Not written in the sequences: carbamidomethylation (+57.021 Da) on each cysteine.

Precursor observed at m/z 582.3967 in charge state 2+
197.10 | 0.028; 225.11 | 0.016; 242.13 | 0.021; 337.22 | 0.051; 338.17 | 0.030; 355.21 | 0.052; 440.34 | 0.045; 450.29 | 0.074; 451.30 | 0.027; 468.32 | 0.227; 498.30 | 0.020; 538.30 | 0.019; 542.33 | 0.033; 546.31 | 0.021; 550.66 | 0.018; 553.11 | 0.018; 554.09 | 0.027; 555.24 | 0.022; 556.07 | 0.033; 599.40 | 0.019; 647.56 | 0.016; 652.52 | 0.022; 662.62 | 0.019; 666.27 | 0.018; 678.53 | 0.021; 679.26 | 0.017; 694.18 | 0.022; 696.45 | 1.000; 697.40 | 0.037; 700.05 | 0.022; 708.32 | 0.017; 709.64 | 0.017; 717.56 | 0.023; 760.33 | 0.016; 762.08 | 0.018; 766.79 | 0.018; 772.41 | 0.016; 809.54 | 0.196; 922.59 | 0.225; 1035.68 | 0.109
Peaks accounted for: 498.30 is y4; 696.45 is y6; 809.54 is y7; 922.59 is y8; 1035.68 is y9; 242.13 is b2; 355.21 is b3; 468.32 is b4; 678.53 is y6-H2O; 225.11 is b2-NH3; 337.22 is b3-H2O; 450.29 is b4-H2O; 440.34 is a4; 697.40 is y6 M+1
Leading candidate: KLLLPTPLLR
Confidence in the match: almost certain, 99%
Modifications: none; Formula: C56H102N14O12; Theoretical neutral mass: 1162.7802 Da; Mass error: -1.1 ppm; Explained intensity: 79%; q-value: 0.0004; Order not shown by the fragments: P5-T6, P7-R10

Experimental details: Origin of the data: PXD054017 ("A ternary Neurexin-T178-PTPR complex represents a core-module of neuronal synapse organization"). Species listed for the study: Mus musculus and Rattus norvegicus. Recorded for this sample: material: brain membrane fraction; treatment: affinity purification with anti-NXPH3; method: Orbitrap Elite, CID top10. Digestion enzyme: trypsin. Fragmented using CID. MS2 resolution: low (0.5 m/z tolerance).